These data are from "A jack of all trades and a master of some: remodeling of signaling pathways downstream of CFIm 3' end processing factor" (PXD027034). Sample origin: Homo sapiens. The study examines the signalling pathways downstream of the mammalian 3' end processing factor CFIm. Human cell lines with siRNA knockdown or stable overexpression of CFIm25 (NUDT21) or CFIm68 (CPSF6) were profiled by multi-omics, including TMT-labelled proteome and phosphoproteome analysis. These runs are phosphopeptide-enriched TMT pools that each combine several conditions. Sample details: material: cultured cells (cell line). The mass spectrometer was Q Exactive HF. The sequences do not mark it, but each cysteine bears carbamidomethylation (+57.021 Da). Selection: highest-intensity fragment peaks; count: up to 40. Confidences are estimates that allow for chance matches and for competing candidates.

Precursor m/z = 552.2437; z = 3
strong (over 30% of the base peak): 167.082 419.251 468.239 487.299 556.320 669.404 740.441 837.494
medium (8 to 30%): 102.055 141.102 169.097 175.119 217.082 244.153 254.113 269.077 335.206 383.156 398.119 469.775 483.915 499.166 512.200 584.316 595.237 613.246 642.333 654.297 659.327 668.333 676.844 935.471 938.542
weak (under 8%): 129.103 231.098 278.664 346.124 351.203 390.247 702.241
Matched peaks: none
Suggested sequence: unassigned
Precursor neutral mass: 1653.709 Da